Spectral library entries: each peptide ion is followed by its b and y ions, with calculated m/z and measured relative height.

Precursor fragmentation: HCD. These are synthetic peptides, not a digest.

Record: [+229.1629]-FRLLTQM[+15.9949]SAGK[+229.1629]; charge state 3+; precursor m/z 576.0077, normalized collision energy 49
BEGIN PEAKS
267.173 <62> b(2)²⁺
323.716 <10> b(3)²⁺
376.276 <35> y(1)
377.239 <32> b(1)
380.258 <8> b(4)²⁺
430.781 <18> b(5)²⁺
433.297 <100> y(2)
494.811 <24> b(6)²⁺
504.334 <86> y(3)
533.340 <19> b(2)
591.366 <58> y(4)
646.424 <6> b(3)
759.508 <4> b(4)
860.556 <10> b(5)
988.614 <6> b(6)
END PEAKS

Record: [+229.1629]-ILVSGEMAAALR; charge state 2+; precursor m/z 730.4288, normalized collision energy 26
BEGIN PEAKS
175.119 <42> y(1)
288.203 <3> y(2)
343.254 <98> b(1)
359.240 <5> y(3)
430.277 <6> y(4)
456.338 <60> b(2)
555.407 <62> b(3)
632.355 <34> y(6)
642.439 <17> b(4)
761.397 <5> y(7)
818.419 <24> y(8)
828.503 <32> b(6)
905.451 <65> y(9)
959.543 <9> b(7)
1004.519 <58> y(10)
1030.580 <9> b(8)
1101.618 <19> b(9)
1117.603 <100> y(11)
1172.655 <19> b(10)
1285.739 <20> b(11)
END PEAKS

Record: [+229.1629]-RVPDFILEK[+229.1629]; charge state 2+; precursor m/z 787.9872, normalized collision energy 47
BEGIN PEAKS
349.213 <13> b(4)²⁺
376.276 <40> y(1)
386.271 <100> b(1)
422.748 <2> b(5)²⁺
485.340 <8> b(2)
505.318 <17> y(2)
582.393 <4> b(3)
618.402 <15> y(3)
697.419 <40> b(4)
731.486 <3> y(4)
844.488 <4> b(5)
878.555 <4> y(5)
957.572 <1> b(6)
1070.656 <1> b(7)
1090.635 <3> y(7)
1199.699 <2> b(8)
END PEAKS

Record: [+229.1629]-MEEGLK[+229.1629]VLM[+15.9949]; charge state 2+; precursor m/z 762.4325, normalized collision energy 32
BEGIN PEAKS
166.053 <3> y(1)
279.137 <3> y(2)
361.211 <11> b(1)
490.253 <12> b(2)
573.833 <40> b(6)²⁺
619.296 <15> b(3)
623.367 <73> b(7)²⁺
676.317 <6> b(4)
679.910 <100> b(8)²⁺
735.464 <4> y(4)
789.401 <9> b(5)
905.569 <5> y(6)
1034.612 <3> y(7)
1146.659 <3> b(6)
1163.654 <4> y(8)
1245.728 <2> b(7)
1358.812 <1> b(8)
END PEAKS

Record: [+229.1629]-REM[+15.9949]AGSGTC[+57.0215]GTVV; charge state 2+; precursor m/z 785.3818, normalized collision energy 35
BEGIN PEAKS
118.086 <3> y(1)
217.155 <27> y(2)
386.271 <8> b(1)
515.314 <8> b(2)
518.258 <5> b(8)²⁺
535.254 <5> y(5)
598.273 <19> b(9)²⁺
626.784 <51> b(10)²⁺
636.302 <97> y(6)
677.308 <100> b(11)²⁺
726.842 <27> b(12)²⁺
1035.509 <3> b(8)
1252.561 <5> b(10)
1353.609 <5> b(11)
END PEAKS

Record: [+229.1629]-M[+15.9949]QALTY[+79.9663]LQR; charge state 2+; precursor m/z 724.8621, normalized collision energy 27
BEGIN PEAKS
175.119 <100> y(1)
303.178 <17> y(2)
377.206 <47> b(1)
416.262 <9> y(3)
505.264 <22> b(2)
576.301 <24> b(3)
659.291 <16> y(4)
689.385 <31> b(4)
760.339 <25> y(5)
790.433 <14> b(5)
873.423 <22> y(6)
944.460 <25> y(7)
1033.463 <12> b(6)
1072.519 <8> y(8)
1146.547 <13> b(7)
1274.605 <23> b(8)
END PEAKS

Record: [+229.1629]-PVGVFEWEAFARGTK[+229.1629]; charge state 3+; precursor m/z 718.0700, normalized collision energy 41
BEGIN PEAKS
376.276 <100> y(1)
381.245 <8> y(5)²⁺
426.291 <36> b(2)
454.779 <9> y(6)²⁺
477.323 <9> y(2)
483.313 <54> b(3)
490.298 <51> y(7)²⁺
534.345 <73> y(3)
582.381 <49> b(4)
647.859 <34> y(9)²⁺
729.450 <38> b(5)
761.483 <11> y(5)
785.914 <11> y(11)²⁺
858.492 <89> b(6)
863.959 <25> y(13)²⁺
979.589 <20> y(7)
1044.572 <12> b(7)
1108.631 <11> y(8)
1173.614 <10> b(8)
1294.711 <11> y(9)
1570.822 <11> y(11)
END PEAKS

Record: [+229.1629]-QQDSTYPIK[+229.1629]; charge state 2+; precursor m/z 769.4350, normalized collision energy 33
BEGIN PEAKS
358.229 <29> b(1)
376.276 <62> y(1)
486.287 <10> b(2)
586.413 <100> y(3)
601.314 <61> b(3)
688.346 <6> b(4)
749.476 <16> y(4)
789.394 <28> b(5)
850.524 <7> y(5)
937.556 <38> y(6)
952.457 <46> b(6)
1049.510 <6> b(7)
1052.583 <8> y(7)
1162.594 <22> b(8)
1180.641 <16> y(8)
END PEAKS

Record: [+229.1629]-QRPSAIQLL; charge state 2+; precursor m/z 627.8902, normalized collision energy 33
BEGIN PEAKS
132.102 <4> y(1)
245.186 <11> y(2)
349.711 <1> b(4)²⁺
358.229 <2> b(1)
373.245 <2> y(3)
385.230 <4> b(5)²⁺
441.772 <9> b(6)²⁺
505.801 <100> b(7)²⁺
514.330 <4> b(2)
562.343 <59> b(8)²⁺
741.451 <2> y(7)
769.452 <2> b(5)
882.536 <6> b(6)
897.552 <1> y(8)
1010.594 <9> b(7)
END PEAKS

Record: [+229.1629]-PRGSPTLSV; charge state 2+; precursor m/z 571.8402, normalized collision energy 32
BEGIN PEAKS
118.086 <12> y(1)
205.118 <59> y(2)
314.192 <5> b(4)²⁺
318.202 <4> y(3)
362.719 <2> b(5)²⁺
413.243 <39> b(6)²⁺
469.785 <79> b(7)²⁺
483.324 <2> b(2)
513.301 <100> b(8)²⁺
516.303 <4> y(5)
540.346 <2> b(3)
603.335 <2> y(6)
627.378 <5> b(4)
825.478 <30> b(6)
938.562 <27> b(7)
1025.594 <8> b(8)
END PEAKS

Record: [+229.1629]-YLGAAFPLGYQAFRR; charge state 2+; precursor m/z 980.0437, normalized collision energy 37
BEGIN PEAKS
175.119 <100> y(1)
393.234 <91> b(1)
506.318 <66> b(2)
563.339 <50> b(3)
634.376 <72> b(4)
705.413 <70> b(5)
852.482 <91> b(6)
892.988 <35> b(14)²⁺
1107.606 <29> y(9)
1410.762 <25> b(11)
1453.770 <16> y(13)
1784.969 <29> b(14)
END PEAKS

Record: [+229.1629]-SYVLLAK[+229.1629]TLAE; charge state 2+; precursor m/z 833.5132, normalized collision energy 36
BEGIN PEAKS
148.060 <2> y(1)
219.098 <4> y(2)
317.202 <70> b(1)
433.229 <1> y(4)
480.266 <78> b(2)
579.334 <92> b(3)
617.402 <80> b(7)²⁺
667.926 <100> b(8)²⁺
692.418 <78> b(4)
724.468 <88> b(9)²⁺
759.987 <67> b(10)²⁺
790.487 <28> y(5)
805.502 <51> b(5)
861.524 <39> y(6)
876.539 <29> b(6)
974.608 <27> y(7)
1087.692 <27> y(8)
1186.761 <11> y(9)
1349.824 <6> y(10)
END PEAKS